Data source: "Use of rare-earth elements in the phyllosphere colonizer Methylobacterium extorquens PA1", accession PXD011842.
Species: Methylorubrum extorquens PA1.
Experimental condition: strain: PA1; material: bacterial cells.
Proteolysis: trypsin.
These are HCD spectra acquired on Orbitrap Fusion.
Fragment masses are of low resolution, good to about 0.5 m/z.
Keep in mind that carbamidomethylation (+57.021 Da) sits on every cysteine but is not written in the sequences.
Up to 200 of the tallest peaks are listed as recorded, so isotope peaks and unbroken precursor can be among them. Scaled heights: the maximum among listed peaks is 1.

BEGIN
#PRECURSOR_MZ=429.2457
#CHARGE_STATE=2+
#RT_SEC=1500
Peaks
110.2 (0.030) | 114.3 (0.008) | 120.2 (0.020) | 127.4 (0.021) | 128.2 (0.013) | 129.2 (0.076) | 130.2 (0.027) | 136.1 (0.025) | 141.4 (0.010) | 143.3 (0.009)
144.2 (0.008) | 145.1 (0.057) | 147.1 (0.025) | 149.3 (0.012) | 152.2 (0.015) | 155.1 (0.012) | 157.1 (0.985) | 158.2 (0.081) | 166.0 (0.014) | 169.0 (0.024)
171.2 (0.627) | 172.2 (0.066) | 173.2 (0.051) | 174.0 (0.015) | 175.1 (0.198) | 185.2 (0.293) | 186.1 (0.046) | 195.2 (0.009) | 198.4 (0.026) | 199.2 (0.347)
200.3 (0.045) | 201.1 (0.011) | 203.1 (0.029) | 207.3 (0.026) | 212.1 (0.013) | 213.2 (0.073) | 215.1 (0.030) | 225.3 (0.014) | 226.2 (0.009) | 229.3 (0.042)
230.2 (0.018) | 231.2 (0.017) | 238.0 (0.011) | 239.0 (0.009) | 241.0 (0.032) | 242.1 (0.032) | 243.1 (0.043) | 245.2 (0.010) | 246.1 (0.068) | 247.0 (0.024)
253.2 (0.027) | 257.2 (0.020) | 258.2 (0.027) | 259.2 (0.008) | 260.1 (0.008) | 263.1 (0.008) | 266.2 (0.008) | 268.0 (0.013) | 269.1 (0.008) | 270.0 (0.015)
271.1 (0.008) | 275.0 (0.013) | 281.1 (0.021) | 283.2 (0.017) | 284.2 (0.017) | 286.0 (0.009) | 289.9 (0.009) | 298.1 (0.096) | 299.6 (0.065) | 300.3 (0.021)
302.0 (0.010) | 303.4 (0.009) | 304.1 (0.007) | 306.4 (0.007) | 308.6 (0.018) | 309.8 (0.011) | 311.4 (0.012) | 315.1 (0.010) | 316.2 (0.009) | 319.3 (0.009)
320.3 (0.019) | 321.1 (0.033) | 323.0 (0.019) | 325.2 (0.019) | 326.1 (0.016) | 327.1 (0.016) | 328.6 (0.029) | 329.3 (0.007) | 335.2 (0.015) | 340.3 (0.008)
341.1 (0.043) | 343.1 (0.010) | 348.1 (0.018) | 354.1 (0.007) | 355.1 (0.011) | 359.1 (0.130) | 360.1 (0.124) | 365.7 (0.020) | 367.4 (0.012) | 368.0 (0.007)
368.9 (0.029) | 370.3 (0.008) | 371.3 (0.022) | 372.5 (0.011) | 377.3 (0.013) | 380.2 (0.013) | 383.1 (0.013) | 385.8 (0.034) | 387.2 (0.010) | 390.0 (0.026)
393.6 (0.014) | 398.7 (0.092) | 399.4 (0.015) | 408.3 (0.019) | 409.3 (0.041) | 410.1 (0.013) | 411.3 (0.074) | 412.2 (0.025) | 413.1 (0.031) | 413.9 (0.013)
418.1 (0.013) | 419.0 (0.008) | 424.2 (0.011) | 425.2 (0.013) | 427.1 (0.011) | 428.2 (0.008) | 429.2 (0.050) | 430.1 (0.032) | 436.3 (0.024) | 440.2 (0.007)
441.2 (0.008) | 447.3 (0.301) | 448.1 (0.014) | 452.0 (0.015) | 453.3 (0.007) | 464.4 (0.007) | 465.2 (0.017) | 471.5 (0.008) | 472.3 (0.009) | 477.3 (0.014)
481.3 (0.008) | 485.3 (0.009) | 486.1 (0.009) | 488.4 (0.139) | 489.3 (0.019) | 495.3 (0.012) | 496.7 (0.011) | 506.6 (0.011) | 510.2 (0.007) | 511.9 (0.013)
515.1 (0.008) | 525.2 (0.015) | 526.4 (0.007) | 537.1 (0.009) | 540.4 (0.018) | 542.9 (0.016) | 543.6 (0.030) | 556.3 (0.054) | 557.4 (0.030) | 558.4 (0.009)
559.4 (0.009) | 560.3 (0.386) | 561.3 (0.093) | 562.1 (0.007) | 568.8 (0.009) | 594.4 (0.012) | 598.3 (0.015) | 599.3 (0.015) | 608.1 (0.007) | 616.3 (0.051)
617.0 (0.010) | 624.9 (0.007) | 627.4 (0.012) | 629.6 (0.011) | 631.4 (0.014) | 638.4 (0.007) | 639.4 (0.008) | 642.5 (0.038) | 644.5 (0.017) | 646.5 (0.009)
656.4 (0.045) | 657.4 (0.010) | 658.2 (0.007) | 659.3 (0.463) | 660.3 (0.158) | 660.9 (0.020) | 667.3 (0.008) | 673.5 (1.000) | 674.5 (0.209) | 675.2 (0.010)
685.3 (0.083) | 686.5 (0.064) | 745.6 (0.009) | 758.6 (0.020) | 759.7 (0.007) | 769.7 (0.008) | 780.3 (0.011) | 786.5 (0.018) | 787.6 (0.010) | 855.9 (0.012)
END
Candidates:
1. AIGQELAR (confidence 0.99)
Mass error: +0.2 ppm
Cleavages seen: 6 of 7
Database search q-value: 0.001
Protein: Amidophosphoribosyltransferase (purF, A0A1S1P706)
Species: Methylorubrum extorquens
Peak identities: {"673.5": "y(6)", "157.1": "a(2) or y(1)-H2O", "185.2": "b(2)", "674.5": "y(6) M+1", "175.1": "y(1)", "488.4": "y(4)", "359.1": "y(3)", "246.1": "y(2)", "616.3": "y(5)", "656.4": "y(6)-NH3", "489.3": "y(4) M+1", "657.4": "y(6)-NH3 M+1"}